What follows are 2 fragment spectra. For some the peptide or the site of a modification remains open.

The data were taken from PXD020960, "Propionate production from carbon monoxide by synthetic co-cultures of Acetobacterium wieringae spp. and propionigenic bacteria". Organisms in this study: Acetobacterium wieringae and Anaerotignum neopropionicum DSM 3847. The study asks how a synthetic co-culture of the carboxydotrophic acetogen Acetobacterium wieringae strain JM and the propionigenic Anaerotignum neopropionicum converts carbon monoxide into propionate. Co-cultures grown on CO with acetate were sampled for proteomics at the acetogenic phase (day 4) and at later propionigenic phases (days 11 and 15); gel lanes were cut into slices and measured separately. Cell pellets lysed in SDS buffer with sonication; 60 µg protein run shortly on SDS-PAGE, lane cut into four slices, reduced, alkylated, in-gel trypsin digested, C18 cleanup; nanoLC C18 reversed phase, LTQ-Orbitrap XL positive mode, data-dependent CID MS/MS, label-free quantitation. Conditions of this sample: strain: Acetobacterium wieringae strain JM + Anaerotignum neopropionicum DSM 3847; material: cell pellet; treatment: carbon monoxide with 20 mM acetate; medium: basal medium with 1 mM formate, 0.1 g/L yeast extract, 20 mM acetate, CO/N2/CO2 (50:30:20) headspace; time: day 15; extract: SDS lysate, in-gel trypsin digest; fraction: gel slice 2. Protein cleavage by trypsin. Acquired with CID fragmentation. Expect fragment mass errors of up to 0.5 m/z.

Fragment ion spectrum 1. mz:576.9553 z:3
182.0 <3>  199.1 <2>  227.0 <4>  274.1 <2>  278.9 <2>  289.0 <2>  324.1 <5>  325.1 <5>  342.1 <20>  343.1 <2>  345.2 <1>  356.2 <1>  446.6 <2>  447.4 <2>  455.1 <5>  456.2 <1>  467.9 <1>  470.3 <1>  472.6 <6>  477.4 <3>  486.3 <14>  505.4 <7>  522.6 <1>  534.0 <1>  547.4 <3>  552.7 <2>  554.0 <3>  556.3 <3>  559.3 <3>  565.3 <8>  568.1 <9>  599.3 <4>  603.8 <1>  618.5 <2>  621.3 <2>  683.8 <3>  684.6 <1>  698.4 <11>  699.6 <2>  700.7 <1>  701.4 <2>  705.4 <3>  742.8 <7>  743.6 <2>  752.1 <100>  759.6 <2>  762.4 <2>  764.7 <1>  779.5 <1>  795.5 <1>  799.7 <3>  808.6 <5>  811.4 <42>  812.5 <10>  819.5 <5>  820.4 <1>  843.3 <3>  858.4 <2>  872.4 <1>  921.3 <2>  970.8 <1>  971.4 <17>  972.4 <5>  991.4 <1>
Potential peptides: {"IITC[Carbamidomethyl]HLGN[Deamidated]GGSIC[Carbamidomethyl]AVR": "probable, 95%"}
Calculated mass: 1727.8447 Da
Annotation: {"b_2": 227.0, "y_4": 505.4, "b_11^2": 556.3, "y_12^2": 621.3, "y_13^2": 701.4, "y_6": 705.4, "y_14^2": 752.1, "y_15^2": 808.6, "y_8": 819.5, "y_8 M+1": 820.4}

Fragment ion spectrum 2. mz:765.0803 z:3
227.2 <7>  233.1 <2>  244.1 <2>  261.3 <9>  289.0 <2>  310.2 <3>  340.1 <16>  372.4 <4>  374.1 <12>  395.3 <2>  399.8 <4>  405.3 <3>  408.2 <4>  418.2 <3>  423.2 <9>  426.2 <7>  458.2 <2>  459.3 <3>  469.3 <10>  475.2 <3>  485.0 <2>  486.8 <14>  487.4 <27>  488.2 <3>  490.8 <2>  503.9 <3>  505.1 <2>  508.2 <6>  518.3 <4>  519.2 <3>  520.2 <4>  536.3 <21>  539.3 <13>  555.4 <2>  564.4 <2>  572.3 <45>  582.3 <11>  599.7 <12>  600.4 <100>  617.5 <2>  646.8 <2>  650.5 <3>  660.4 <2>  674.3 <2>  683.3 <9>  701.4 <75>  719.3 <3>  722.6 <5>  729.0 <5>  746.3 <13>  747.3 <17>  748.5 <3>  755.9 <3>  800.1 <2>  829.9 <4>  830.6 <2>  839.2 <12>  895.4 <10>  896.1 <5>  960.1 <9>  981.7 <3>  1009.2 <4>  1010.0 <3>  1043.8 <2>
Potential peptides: {"GAFVELEPGVDGLVHISQIANK": "likely, 70%"}
Annotation: {"y_2": 261.3, "y_5-H2O": 555.4, "y_6": 660.4, "b_14-H2O^2": 683.3, "b_7 or y_21^3": 746.3, "y_16^2": 839.2, "y_17^2": 895.4, "y_18^2": 960.1}